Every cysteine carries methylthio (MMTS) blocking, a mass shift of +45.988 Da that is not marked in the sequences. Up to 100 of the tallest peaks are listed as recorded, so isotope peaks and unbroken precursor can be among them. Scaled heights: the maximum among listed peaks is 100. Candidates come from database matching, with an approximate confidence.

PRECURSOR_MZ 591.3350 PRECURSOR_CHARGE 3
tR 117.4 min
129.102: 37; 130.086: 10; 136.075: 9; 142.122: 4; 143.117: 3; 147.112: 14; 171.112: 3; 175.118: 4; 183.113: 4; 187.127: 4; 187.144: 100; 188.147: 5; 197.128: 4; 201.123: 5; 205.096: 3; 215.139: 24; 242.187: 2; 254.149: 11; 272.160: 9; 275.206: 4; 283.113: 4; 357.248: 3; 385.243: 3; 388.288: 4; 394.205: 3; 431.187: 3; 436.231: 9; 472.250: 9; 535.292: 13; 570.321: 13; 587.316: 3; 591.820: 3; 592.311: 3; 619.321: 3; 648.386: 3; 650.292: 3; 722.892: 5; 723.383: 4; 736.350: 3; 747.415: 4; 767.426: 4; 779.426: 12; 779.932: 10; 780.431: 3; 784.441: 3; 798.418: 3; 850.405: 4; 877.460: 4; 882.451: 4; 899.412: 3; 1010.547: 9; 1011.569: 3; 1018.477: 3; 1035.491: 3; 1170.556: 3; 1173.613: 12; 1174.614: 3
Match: TILSAIYKDTYDIKK
Posterior probability: 0.99
Mods: none
Theoretical neutral mass: 1770.9768 Da
Mass error: +3.6 ppm
Backbone bonds with an ion: 9 of 14
Annotation: 129.102 y1-18 | 130.086 y1-17 | 136.075 Imm-Y | 147.112 y1 | 183.113 int(LS-18) | 187.144 a2 | 188.147 a2 isotope | 197.128 b2-18 | 201.123 int(LS) | 215.139 b2 | 242.187 int(IK) | 254.149 int(LSA-18) | 272.160 int(LSA) | 275.206 y2 | 385.243 int(ILSA) | 388.288 y3 | 587.316 y9^2+ | 722.892 y12^2+ | 767.426 y6 | 779.426 y13^2+ | 779.932 y13^2+ isotope | 780.431 y13^2+ 2nd isotope | 882.451 y7 | 1010.547 y8 | 1173.613 y9 | 1174.614 y9 isotope

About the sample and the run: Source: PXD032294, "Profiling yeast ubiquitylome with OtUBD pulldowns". Origin (species): Saccharomyces cerevisiae. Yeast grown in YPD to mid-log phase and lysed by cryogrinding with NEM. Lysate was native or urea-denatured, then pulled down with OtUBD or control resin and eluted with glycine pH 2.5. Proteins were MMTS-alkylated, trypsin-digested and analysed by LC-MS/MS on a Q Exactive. Conditions of this sample: material: whole cell lysate, affinity pulldown eluate; medium: YPD; time: mid-exponential phase. The digesting enzyme was trypsin. Measurements were performed with Q Exactive as the instrument.